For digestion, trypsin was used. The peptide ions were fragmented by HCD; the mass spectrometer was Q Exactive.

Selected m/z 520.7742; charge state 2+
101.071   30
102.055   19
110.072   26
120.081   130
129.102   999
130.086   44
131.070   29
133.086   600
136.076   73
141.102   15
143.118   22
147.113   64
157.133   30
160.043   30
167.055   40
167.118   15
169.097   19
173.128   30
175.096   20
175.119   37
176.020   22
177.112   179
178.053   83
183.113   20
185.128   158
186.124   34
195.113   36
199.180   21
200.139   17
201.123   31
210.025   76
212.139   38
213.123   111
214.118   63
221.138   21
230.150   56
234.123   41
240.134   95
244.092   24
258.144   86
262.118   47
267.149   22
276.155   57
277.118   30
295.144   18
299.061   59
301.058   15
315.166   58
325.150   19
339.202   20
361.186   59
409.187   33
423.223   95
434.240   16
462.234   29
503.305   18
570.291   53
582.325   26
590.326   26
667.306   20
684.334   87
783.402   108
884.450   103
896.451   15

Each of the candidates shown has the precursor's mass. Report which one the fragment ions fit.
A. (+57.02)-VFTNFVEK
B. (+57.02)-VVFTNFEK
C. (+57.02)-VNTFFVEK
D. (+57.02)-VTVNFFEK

The answer is (+57.02)-VTVNFFEK, option D. b and y ions that find a matching peak: 3 for A, 4 for B, 3 for C and 8 for D.

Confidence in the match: 0.90
Assignments: a1 (129.102), F immonium (120.081), y6 (783.402), y7 (884.450), b2-H2O (240.134), y3 (423.223), y5 (684.334), b2 (258.144), y1 (147.113), VN internal (214.118), VNF internal (361.186), TVN internal (315.166), y2 (276.155), a2 (230.150), y4 (570.291), NF internal (262.118), y1-NH3 (130.086), NF-CO internal (234.123), VN-CO internal (186.124), NFF internal (409.187), TV internal (201.123), TV-CO internal (173.128), FE internal (277.118), TVNF internal (462.234), FF-CO internal (267.149), TV-H2O internal (183.113), b3-H2O (339.202), y5-NH3 (667.306), E immonium (102.055), FF internal (295.144)